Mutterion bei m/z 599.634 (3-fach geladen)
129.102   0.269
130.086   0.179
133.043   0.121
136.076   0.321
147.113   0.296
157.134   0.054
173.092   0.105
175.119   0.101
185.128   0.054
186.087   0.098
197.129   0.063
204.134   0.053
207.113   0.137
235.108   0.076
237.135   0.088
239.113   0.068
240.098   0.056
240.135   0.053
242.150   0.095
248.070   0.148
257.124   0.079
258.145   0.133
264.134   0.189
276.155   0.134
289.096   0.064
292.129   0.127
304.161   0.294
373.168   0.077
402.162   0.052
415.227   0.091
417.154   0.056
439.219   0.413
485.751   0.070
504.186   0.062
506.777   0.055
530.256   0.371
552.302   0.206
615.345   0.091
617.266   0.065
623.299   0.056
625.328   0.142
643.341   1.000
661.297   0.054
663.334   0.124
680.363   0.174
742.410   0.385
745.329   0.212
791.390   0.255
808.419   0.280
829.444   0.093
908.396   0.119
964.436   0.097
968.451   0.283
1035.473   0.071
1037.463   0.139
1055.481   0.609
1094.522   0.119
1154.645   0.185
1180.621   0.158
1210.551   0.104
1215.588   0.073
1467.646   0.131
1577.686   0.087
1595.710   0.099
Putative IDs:
  KSQGEIVSC[Carbamidomethyl]QQIYEK | near certain
Modified residues: carbamidomethylation on C9 | Molecular formula: C76H125N21O27S | Calculated mass: 1795.8774 Da | Bonds covered: 11 of 14 | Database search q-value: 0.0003 | Source protein: 60S ribosomal protein L18a (NEMVEDRAFT_v1g163400, A7RW50) | Protein's organism: Nematostella vectensis | Residues the ladder does not order: K1-S2, Q3-E5
Ion assignments: 147.113 = y1; 276.155 = y2; 439.219 = y3; 552.302 = y4; 680.363 = y5; 808.419 = y6; 968.451 = y7; 1055.481 = y8; 791.390 = y13^2+; 530.256 = b5; 643.341 = b6; 742.410 = b7; 829.444 = b8; 415.227 = b8^2+; 623.299 = b11^2+; 129.102 = y1-H2O; 130.086 = y1-NH3; 258.145 = y2-H2O; 663.334 = y5-NH3; 1037.463 = y8-H2O; 625.328 = b6-H2O; 615.345 = a6; 186.087 = internal QG; 242.150 = internal QI; 248.070 = internal SC[Carbamidomethyl]; 257.124 = internal QQ; 289.096 = internal C[Carbamidomethyl]Q; 402.162 = internal SQGE; 417.154 = internal C[Carbamidomethyl]QQ; 504.186 = internal SC[Carbamidomethyl]QQ; 133.043 = imm C(cam); 136.076 = imm Y

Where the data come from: Source species: Nematostella vectensis. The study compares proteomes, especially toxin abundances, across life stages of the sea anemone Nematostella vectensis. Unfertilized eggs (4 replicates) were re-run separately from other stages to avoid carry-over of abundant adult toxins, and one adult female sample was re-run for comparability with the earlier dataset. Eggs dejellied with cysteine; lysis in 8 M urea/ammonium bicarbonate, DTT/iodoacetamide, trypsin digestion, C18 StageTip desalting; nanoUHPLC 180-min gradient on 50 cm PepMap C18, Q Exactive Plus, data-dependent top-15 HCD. The proteins underwent trypsin digestion. Peaks come from MaxQuant's processed lists, in which most multiply charged fragments are given as 1+.